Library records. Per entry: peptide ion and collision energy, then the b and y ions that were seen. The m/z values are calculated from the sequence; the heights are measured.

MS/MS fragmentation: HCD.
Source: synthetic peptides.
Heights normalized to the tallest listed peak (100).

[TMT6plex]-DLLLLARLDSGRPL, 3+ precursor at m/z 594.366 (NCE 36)
132.102 1 y1+
229.155 66 y2+
345.197 21 b1+
385.256 2 y3+
442.277 6 y4+
457.264 2 y8++
458.281 20 b2+
492.783 4 y9++
512.839 22 b7++
529.309 77 y5+
549.325 4 y10++
569.381 5 b8++
571.365 52 b3+
605.867 6 y11++
626.895 100 b9++
644.336 31 y6+
662.409 11 y12++
670.411 7 b10++
684.449 61 b4+
698.922 19 b11++
718.951 29 y13++
757.420 32 y7+
776.972 13 b12++
797.533 18 b5+
868.570 6 b6+
1097.643 2 y10+

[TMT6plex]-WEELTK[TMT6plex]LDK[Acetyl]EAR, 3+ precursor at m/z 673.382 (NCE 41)
175.119 63 y1+
246.156 97 y2+
375.199 5 y3+
416.250 23 b1+
545.292 100 b2+
565.840 2 y7++
616.364 3 y8++
623.366 14 b6++
660.331 9 y5+
672.906 5 y9++
674.335 16 b3+
679.908 3 b7++
737.421 29 b8++
773.415 9 y6+
787.419 9 b4+
801.949 5 y11++
822.474 3 b9++
886.995 4 b10++
888.466 7 b5+
922.514 6 b11++
1130.673 2 y7+
1231.721 3 y8+
1344.805 2 y9+

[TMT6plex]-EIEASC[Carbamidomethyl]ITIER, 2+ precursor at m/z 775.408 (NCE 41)
175.119 100 y1+
304.162 11 y2+
359.213 83 b1+
417.246 8 y3+
472.297 21 b2+
475.242 5 y8++
518.293 8 y4+
601.339 42 b3+
672.377 37 b4+
759.409 33 b5+
878.440 8 y7+
919.439 33 b6+
949.477 22 y8+
1032.523 9 b7+
1078.520 12 y9+
1133.571 8 b8+
1191.604 21 y10+
1375.698 8 b10+

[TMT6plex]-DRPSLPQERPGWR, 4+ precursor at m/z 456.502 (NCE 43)
175.119 64 y1+
251.153 19 b2++
258.140 16 y4++
299.679 12 b3++
336.190 13 y5++
343.195 25 b4++
345.197 27 b1+
361.198 7 y2+
399.737 43 b5++
400.712 3 y6++
418.220 25 y3+
436.912 3 b9+++
448.264 14 b6++
464.741 13 y7++
488.270 4 b11+++
493.604 6 y12+++
501.298 6 b2+
512.293 23 b7++
513.267 62 y8++
515.273 100 y4+
550.297 3 b12+++
569.809 7 y9++
576.814 11 b8++
613.325 13 y10++
661.852 19 y11++
685.383 3 b4+
798.467 4 b5+

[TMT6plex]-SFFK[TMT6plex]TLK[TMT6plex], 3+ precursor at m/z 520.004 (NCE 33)
317.202 59 b1+
376.276 80 y1+
464.271 32 b2+
474.336 38 y4++
484.802 57 b4++
489.360 39 y2+
535.326 57 b5++
547.871 75 y5++
590.407 46 y3+
591.868 51 b6++
611.339 22 b3+
621.405 100 y6++

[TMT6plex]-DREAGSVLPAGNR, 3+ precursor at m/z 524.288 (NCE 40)
175.119 25 y1+
251.153 10 b2++
257.640 23 y5++
289.162 1 y2+
314.182 1 y6++
315.674 5 b3++
345.197 6 b1+
346.183 10 y3+
351.193 2 b4++
379.703 5 b5++
417.220 23 y4+
423.219 32 b6++
472.754 33 b7++
514.273 100 y5+
529.296 35 b8++
577.822 5 b9++
613.834 11 y12++
627.357 18 y6+
641.851 3 b11++
698.873 5 b12++
726.426 5 y7+
758.399 3 b5+
813.458 3 y8+
845.431 13 b6+
870.479 6 y9+
941.516 6 y10+
944.500 15 b7+
1057.584 8 b8+
1070.559 4 y11+